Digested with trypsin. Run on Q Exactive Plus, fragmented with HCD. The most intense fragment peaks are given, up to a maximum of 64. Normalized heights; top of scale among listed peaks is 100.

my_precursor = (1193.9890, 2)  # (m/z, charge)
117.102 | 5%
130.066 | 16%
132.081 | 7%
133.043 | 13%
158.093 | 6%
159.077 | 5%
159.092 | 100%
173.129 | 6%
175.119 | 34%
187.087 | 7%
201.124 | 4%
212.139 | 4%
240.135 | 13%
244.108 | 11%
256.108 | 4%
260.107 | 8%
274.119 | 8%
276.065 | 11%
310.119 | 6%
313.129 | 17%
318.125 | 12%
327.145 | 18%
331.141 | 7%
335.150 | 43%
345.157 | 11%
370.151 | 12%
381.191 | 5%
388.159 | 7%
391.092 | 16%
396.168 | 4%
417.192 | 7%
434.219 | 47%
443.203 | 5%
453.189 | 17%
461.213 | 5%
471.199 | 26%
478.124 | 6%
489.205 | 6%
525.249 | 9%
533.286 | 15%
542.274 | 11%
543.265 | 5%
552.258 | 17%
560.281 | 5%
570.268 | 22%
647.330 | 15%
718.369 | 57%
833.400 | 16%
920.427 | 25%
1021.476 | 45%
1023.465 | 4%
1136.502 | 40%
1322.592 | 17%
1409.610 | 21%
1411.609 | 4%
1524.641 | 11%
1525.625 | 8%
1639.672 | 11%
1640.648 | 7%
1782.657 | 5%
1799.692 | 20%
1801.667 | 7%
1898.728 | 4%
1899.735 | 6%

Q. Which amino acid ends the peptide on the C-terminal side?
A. R, that is, arginine.

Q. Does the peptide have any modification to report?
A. Yes, list carbamidomethylation on C7 and carbamidomethylation on C20.

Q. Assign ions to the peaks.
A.
  133.043 Imm-C(cam)
  158.093 y1-NH3
  159.077 internal GT
  159.092 Imm-W
  173.129 internal TV-CO
  175.119 y1
  201.124 internal TV
  244.108 internal WG
  256.108 internal SW-H2O
  260.107 internal VC[+57.0215]
  274.119 internal SW
  276.065 internal C[+57.0215]D
  313.129 b3-H2O
  318.125 y2-NH3
  327.145 internal WGT-H2O
  331.141 b3
  335.150 y2
  345.157 internal WGT
  370.151 b4-H2O
  388.159 b4
  391.092 internal C[+57.0215]DD
  417.192 y3-NH3
  434.219 y3
  461.213 a5
  471.199 b5-H2O
  478.124 internal C[+57.0215]DDS
  489.205 b5
  533.286 y4
  570.268 b6-H2O
  647.330 y5
  718.369 y6
  833.400 y7
  920.427 y8
  1021.476 y9
  1136.502 y10
  1322.592 y11
  1409.610 y12
  1524.641 y13
  1525.625 y13 13C
  1639.672 y14
  1640.648 y14 13C
  1782.657 y15-NH3
  1799.692 y15

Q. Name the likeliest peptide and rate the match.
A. GSWGTVC[+57.0215]DDSWDTSDANVVC[+57.0215]R, 0.99

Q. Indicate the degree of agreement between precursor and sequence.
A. Referenced to the computed m/z of 1193.9868, the error is +1.9 ppm.

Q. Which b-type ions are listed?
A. b3, b4 and b5.